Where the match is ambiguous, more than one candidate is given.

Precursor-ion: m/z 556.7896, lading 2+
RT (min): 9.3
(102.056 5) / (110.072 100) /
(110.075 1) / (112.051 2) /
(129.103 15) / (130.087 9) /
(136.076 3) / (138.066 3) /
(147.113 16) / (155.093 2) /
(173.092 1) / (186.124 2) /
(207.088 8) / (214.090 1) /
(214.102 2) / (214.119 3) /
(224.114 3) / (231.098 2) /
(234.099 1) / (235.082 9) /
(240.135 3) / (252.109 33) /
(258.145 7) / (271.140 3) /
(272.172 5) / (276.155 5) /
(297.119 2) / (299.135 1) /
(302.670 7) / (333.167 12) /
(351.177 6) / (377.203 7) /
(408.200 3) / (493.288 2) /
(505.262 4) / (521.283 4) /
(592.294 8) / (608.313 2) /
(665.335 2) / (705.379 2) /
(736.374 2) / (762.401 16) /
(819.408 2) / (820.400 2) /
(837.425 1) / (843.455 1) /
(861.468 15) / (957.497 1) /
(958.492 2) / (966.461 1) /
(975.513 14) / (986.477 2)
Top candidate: HNVGISGATEK (99%)
PTMs: none
Monoisotopic mass: 1111.5622 Da
Precursor mass error: +2.2 ppm
Backbone bonds with an ion: 10 of 10
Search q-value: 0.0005
Observed mass: 1111.565 Da
Residues whose order the peaks leave open: none
Identified fragments:
(102.056 5) imm E / (110.072 100) imm H /
(110.075 1) none / (112.051 2) none /
(129.103 15) y_1-H2O / (130.087 9) y_1-NH3 /
(136.076 3) none / (138.066 3) none /
(147.113 16) y_1 / (155.093 2) none /
(173.092 1) int(AT) / (186.124 2) int(NV-CO) /
(207.088 8) none / (214.090 1) none /
(214.102 2) none / (214.119 3) int(NV) /
(224.114 3) a_2 / (231.098 2) int(TE) /
(234.099 1) b_2-H2O / (235.082 9) b_2-NH3 /
(240.135 3) none / (252.109 33) b_2 /
(258.145 7) y_2-H2O / (271.140 3) int(NVG) /
(272.172 5) none / (276.155 5) y_2 /
(297.119 2) none / (299.135 1) none /
(302.670 7) none / (333.167 12) none /
(351.177 6) b_3 / (377.203 7) y_3 /
(408.200 3) b_4 / (493.288 2) a_5 /
(505.262 4) y_5 / (521.283 4) b_5 /
(592.294 8) y_6 / (608.313 2) b_6 /
(665.335 2) b_7 / (705.379 2) y_7 /
(736.374 2) b_8 / (762.401 16) y_8 /
(819.408 2) b_9-H2O / (820.400 2) b_9-NH3 /
(837.425 1) b_9 / (843.455 1) y_9-H2O /
(861.468 15) y_9 / (957.497 1) y_10-H2O /
(958.492 2) y_10-NH3 / (966.461 1) b_10 /
(975.513 14) y_10 / (986.477 2) none

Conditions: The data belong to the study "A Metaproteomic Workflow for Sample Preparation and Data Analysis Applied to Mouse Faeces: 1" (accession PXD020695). Digestion of the proteins employed trypsin. MS2 spectra: HCD, acquired on Q Exactive HF.